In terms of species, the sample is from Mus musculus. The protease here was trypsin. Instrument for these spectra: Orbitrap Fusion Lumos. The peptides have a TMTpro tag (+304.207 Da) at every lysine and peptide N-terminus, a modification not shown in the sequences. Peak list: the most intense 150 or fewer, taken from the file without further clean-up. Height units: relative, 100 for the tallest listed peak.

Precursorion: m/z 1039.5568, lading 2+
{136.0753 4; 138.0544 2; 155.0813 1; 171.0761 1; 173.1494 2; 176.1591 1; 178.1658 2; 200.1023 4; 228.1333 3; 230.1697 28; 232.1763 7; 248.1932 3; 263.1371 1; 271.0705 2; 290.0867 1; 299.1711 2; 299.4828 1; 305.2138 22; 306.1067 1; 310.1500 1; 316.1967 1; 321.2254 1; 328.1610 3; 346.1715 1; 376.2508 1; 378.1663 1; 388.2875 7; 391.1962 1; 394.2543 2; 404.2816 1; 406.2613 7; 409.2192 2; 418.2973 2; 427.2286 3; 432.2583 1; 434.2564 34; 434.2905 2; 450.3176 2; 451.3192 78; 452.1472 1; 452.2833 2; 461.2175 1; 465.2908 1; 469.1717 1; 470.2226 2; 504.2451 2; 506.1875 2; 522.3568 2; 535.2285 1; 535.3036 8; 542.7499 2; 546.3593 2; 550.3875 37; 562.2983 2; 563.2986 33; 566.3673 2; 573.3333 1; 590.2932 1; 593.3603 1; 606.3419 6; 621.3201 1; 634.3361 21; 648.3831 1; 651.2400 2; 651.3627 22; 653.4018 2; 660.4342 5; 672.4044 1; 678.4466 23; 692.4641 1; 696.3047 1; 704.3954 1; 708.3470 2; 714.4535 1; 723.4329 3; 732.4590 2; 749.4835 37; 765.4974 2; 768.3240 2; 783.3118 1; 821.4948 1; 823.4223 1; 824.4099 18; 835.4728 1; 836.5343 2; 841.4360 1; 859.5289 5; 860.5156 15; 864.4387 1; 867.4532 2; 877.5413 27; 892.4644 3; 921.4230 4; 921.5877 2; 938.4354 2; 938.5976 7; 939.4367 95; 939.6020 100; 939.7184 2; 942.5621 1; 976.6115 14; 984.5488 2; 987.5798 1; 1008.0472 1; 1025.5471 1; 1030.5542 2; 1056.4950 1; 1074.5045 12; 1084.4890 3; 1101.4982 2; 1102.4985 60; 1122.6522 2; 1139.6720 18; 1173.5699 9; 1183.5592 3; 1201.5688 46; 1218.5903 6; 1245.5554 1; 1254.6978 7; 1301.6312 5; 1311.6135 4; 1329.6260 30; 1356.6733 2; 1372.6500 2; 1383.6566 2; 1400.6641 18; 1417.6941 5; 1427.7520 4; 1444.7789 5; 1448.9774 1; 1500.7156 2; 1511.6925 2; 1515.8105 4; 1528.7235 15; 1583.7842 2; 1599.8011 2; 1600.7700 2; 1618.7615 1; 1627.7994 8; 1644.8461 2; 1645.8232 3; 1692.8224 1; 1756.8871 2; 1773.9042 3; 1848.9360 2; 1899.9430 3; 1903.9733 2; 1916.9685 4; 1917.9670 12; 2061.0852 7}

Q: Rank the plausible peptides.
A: {"EEAW(kyn)DYVQAQVK": "90%"}

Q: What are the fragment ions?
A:
* 136.0753 = Imm-Y
* 200.1023 = int. QA
* 228.1333 = int. VQ
* 263.1371 = int. YV
* 299.1711 = int. VQA
* 305.2138 = tag ion
* 306.1067 = int. W(kyn)D
* 328.1610 = int. QAQ
* 378.1663 = int. DYV
* 391.1962 = int. YVQ
* 406.2613 = a1
* 427.2286 = int. VQAQ
* 434.2564 = b1
* 434.2905 = y1-NH3
* 451.3192 = y1
* 469.1717 = int. W(kyn)DY
* 506.1875 = int. EAW(kyn)D
* 535.3036 = a2
* 550.3875 = y2
* 563.2986 = b2
* 606.3419 = a3
* 634.3361 = b3
* 660.4342 = y3-H2O
* 678.4466 = y3
* 732.4590 = y4-NH3
* 749.4835 = y4
* 824.4099 = b4
* 860.5156 = y5-NH3
* 877.5413 = y5
* 921.4230 = b5-H2O
* 939.4367 = b5
* 976.6115 = y6
* 1030.5542 = p-H2O^2+
* 1074.5045 = a6
* 1084.4890 = b6-H2O
* 1102.4985 = b6
* 1122.6522 = y7-NH3
* 1139.6720 = y7
* 1173.5699 = a7
* 1183.5592 = b7-H2O
* 1201.5688 = b7
* 1254.6978 = y8
* 1301.6312 = a8
* 1311.6135 = b8-H2O
* 1329.6260 = b8
* 1400.6641 = b9
* 1427.7520 = y9-NH3
* 1444.7789 = y9
* 1511.6925 = b10-NH3
* 1515.8105 = y10
* 1528.7235 = b10
* 1599.8011 = a11
* 1627.7994 = b11
* 1644.8461 = y11

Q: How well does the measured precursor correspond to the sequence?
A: The theoretical value, m/z 1039.5561, yields a relative error of +0.6 ppm.

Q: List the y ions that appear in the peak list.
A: y1, y2, y3, y4, y5, y6, y7, y8, y9, y10 and y11.

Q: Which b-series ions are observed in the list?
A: b1, b2, b3, b4, b5, b6, b7, b8, b9, b10 and b11.